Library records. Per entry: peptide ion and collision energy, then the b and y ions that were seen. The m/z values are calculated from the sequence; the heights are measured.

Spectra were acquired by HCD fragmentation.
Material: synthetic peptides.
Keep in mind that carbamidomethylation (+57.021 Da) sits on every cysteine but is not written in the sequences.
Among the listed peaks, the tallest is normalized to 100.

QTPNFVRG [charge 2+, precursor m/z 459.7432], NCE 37
230.114 4 b2
232.140 8 y2
331.209 10 y3
345.190 8 y6++
478.277 25 y4
592.320 44 y5
689.373 100 y6
790.421 2 y7

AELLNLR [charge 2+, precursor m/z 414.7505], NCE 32
175.119 12 y1
201.087 43 b2
288.203 7 y2
314.171 5 b3
402.246 36 y3
515.330 65 y4
628.414 100 y5
757.457 9 y6

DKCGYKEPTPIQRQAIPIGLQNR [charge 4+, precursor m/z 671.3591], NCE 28
175.119 6 y1
244.129 17 b2
289.162 2 y2
399.235 100 y7++
404.160 8 b3
417.220 10 y3
441.195 17 b7++
455.777 2 y8++
489.721 6 b8++
530.305 8 y4
535.318 6 y14+++
540.245 23 b9++
567.951 4 b14+++
587.326 75 y5
591.630 44 b15+++
601.351 10 y16+++
624.245 6 b5
629.324 54 b16+++
633.375 4 y11++
644.366 4 y17+++
661.675 12 b17+++
687.064 2 y18+++
697.405 8 y12++
700.410 19 y6
752.340 8 b6
753.947 4 y13++
760.425 10 y20+++
797.463 100 y7
802.473 100 y14++
813.769 35 y21+++
852.997 6 y15++
881.382 10 b7
886.941 38 b15++
901.523 33 y16++
943.483 65 b16++
966.045 4 y17++
1077.062 2 b19++
1079.483 6 b9

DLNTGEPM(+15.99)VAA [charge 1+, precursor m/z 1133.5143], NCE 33
229.118 4 b2
260.160 3 y3
343.161 5 b3
407.196 5 y4
444.209 5 b4
501.230 3 b5
504.249 100 y5
630.273 5 b6
727.326 2 b7
874.361 2 b8
973.430 2 b9

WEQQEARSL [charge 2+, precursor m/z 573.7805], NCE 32
132.102 3 y1
219.134 5 y2
316.129 23 b2
375.235 13 y3
416.220 3 y7++
444.188 5 b3
446.272 36 y4
575.315 33 y5
703.373 53 y6
831.432 100 y7
960.474 70 y8
1015.459 4 b8

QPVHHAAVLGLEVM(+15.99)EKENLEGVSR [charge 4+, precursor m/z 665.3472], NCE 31
175.119 19 y1
226.119 11 b2
262.151 24 y2
300.156 16 b5++
325.187 5 b3
335.675 3 b6++
361.219 5 y3
371.193 5 b7++
418.241 62 y4
516.278 14 y9++
547.283 41 y5
580.799 8 y10++
654.317 51 y11++
703.851 41 y12++
733.048 5 y20+++
741.379 11 b7
768.372 41 y13++
774.410 32 y7
814.417 5 b15++
824.914 22 y14++
840.448 5 b8
853.425 100 y15++
878.464 27 b16++
903.453 51 y8
909.967 43 y16++
959.501 11 y17++
1031.548 19 y9
1160.591 19 y10
1307.626 8 y11

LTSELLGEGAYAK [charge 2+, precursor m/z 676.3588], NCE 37
147.113 24 y1
215.139 43 b2
218.150 34 y2
302.171 5 b3
381.213 49 y3
431.214 25 b4
452.250 13 y4
509.272 48 y5
544.298 5 b5
638.314 15 y6
695.336 100 y7
808.420 58 y8
921.504 25 y9
1050.547 7 y10
1137.579 18 y11
1238.626 5 y12

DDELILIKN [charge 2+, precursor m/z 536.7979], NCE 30
133.061 24 y1
231.061 58 b2
261.156 86 y2
360.104 100 b3
374.240 24 y3
473.188 52 b4
487.324 43 y4
586.272 35 b5
600.408 51 y5
699.356 16 b6
713.492 17 y6
812.440 3 b7
842.535 11 y7